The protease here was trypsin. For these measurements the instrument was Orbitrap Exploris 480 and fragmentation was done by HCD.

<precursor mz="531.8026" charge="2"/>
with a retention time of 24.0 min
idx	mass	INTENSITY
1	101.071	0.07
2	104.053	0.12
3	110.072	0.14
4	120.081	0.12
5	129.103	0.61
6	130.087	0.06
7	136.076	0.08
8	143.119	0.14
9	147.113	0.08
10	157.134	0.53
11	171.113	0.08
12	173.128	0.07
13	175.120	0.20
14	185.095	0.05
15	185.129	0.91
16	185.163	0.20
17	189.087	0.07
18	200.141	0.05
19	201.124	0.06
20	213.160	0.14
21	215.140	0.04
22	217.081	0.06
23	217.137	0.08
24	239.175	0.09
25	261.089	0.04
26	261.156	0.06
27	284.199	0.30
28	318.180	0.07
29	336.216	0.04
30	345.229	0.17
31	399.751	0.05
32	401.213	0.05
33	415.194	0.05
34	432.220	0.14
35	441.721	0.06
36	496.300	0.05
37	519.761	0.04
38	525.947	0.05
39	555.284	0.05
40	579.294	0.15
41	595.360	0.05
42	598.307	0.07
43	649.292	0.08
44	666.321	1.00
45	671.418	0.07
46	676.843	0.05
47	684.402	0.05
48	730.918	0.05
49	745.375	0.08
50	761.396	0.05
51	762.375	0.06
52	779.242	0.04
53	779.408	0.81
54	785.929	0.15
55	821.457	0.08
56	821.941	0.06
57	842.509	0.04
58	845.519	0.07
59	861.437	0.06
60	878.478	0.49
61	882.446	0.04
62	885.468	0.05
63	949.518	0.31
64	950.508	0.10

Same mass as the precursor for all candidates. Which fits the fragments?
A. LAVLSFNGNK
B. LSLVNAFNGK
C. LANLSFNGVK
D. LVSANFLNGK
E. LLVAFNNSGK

Answer: A
Matches among the b and y ions: 11 for A, 4 for B, 4 for C, 4 for D and 3 for E.

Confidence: very high, 99%
Identified fragments: 120.08 imm F, 129.10 y1-H2O+, 130.09 y1-NH3+, 143.12 AV-CO internal, 147.11 y1+, 157.13 a2+, 171.11 AV internal, 173.13 LS-CO internal, 185.13 b2+, 201.12 LS internal, 213.16 VL internal, 261.16 y2+, 284.20 b3+, 318.18 y3+, 415.19 y4-NH3+, 432.22 y4+, 579.29 y5+, 649.29 y6-NH3+, 666.32 y6+, 761.40 y7-H2O+, 762.38 y7-NH3+, 779.41 y7+, 861.44 y8-NH3+, 878.48 y8+, 949.52 y9+